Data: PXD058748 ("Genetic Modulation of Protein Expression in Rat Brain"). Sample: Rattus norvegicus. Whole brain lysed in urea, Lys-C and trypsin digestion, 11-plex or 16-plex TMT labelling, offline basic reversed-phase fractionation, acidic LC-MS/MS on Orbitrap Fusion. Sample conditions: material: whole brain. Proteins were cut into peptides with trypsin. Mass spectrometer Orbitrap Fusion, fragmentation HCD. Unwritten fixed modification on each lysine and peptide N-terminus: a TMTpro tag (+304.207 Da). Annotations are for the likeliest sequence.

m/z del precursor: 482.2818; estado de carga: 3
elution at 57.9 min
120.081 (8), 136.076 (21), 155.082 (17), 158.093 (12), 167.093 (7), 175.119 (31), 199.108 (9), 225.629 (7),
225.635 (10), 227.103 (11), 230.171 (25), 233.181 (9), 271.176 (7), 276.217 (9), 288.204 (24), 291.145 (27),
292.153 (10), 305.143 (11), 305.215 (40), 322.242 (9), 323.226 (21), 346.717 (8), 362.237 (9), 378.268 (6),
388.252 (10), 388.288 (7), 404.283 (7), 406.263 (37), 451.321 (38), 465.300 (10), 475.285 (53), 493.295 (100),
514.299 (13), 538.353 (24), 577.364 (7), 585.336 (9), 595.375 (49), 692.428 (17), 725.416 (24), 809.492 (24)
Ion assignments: 136.08 = imm Y; 155.08 = internal PG; 305.22 = tag ion; 346.72 = y4 2+; 378.27 = a1; 406.26 = b1; 451.32 = y1; 465.30 = a2; 475.29 = b2-H2O; 493.30 = b2; 538.35 = y2; 577.36 = y3-H2O; 595.38 = y3; 692.43 = y4
Leading candidate: TSPYPGSK [very strong, 99%]
Modifications: only the fixed ones
Elemental formula: C53[13C]14H107N11[15N]4O19
Calculated monoisotopic mass: 1443.8219 Da
Mass error: +1.2 ppm
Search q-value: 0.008
Source protein: ADP-ribose pyrophosphatase, mitochondrial (Nudt9, Q5XIG0)
Position in protein: 67-74
Measured neutral mass: 1443.824 Da
Order taken from the database: P3-Y4